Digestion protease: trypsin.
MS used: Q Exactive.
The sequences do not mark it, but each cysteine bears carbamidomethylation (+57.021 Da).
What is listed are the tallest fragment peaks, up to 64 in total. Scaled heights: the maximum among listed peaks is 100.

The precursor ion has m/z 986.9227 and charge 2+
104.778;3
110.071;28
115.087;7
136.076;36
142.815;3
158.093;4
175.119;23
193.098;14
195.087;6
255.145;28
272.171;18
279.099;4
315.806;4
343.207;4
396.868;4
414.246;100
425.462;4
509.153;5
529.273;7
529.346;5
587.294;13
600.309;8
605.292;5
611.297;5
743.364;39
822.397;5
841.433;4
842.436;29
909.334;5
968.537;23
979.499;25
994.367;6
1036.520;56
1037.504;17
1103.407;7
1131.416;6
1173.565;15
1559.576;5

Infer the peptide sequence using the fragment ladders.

The precursor at m/z 986.9227, charge 2+, has a neutral mass of 1971.831 Da.

y ladder as read from the C-terminus, with water plus a proton (19.018) as the base:
y1 175.119: +156.101 = R
y2 272.171: +97.052 = P
y3 343.207: +71.036 = A
y4 414.246: +71.039 = A
y5 529.273: +115.027 = D
y6 600.309: +71.036 = A
y7 743.364: +143.055 = E(+14.02)
y8 842.436: +99.072 = V
y9 979.499: +137.063 = H
y10 1036.520: +57.021 = G
y11 1173.565: +137.045 = H
Intact peptide (MH+) less the final y ion: 799.27 = a gap, left open

b ladder as read from the N-terminus, with a proton (1.007) as the base:
b? 994.367: +993.360 = a gap, left open
b? 1131.416: +137.049 = H

So far the sequence reads {799.27}HGHVE(me)ADAAPR, with masses in place of the unread parts.

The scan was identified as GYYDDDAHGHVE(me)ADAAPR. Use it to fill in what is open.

The gap of 799.27 is GYYDDDA, calculated 799.266.
The whole peptide comes to 1971.835 Da, against 1971.831 measured.

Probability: 90%
Peak assignments:
110.07 → immonium H
136.08 → immonium Y
158.09 → y1-NH3
175.12 → y1
193.10 → a2
195.09 → internal HG
255.15 → y2-NH3
272.17 → y2
279.10 → internal YD
343.21 → y3
414.25 → y4
509.15 → internal YDDD
529.27 → y5
587.29 → y11²⁺
600.31 → y6
743.36 → y7
842.44 → y8
979.50 → y9
994.37 → b9
1036.52 → y10
1131.42 → b10
1173.57 → y11
1559.58 → b14